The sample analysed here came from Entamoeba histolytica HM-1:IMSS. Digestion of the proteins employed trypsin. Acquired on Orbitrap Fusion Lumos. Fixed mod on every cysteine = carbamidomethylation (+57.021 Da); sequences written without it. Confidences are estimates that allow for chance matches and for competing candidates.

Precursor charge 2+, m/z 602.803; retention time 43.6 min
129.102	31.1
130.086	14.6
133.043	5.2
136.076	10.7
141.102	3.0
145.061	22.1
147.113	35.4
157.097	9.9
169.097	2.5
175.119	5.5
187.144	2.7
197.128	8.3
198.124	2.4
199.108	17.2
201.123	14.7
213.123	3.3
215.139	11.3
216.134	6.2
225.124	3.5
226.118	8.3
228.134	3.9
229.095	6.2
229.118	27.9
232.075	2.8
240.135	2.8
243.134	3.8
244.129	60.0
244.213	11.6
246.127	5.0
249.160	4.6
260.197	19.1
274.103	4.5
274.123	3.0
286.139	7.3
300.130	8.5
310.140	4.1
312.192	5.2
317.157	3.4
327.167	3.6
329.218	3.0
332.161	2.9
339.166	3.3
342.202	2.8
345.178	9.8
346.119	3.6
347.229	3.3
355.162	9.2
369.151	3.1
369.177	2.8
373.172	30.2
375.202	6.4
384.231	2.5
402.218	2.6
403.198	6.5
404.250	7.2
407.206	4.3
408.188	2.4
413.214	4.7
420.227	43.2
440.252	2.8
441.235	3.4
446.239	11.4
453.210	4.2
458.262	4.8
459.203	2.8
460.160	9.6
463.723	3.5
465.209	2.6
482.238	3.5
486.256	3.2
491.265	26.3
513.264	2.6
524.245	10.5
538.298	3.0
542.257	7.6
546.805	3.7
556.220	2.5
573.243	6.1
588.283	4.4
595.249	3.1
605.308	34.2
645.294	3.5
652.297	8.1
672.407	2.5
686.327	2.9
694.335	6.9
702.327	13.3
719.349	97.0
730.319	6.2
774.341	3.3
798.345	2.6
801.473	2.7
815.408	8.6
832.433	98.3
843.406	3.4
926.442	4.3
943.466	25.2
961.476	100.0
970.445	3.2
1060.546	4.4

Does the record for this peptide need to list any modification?
The answer is no.

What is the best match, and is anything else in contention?
1. SGVELNNACLK [0.99]

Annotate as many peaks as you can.
129.102 [y1-H2O], 130.086 [y1-NH3], 133.043 [imm(C(cam))], 145.061 [b2], 147.113 [y1], 157.097 [int(GV)], 201.123 [int(VE-CO)], 215.139 [int(EL-CO)], 216.134 [a3], 225.124 [int(EL-H2O)], 226.118 [b3-H2O], 228.134 [int(LN)], 229.095 [int(NN)], 229.118 [int(VE)], 232.075 [int(AC)], 243.134 [int(EL)], 244.129 [b3], 246.127 [int(CL-CO)], 260.197 [y2], 274.123 [int(CL)], 286.139 [int(GVE)], 300.130 [int(NNA)], 342.202 [int(VEL)], 345.178 [a4], 346.119 [int(NAC)], 355.162 [b4-H2O], 373.172 [b4], 402.218 [y3-H2O], 403.198 [y3-NH3], 413.214 [int(LNNA)], 420.227 [y3], 458.262 [a5], 459.203 [int(NACL)], 460.160 [int(NNAC)], 486.256 [b5], 491.265 [y4], 588.283 [y5-NH3], 605.308 [y5], 702.327 [y6-NH3], 719.349 [y6], 815.408 [y7-NH3], 832.433 [y7], 943.466 [y8-H2O], 961.476 [y8], 1060.546 [y9]

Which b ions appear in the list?
b2, b3, b4 and b5.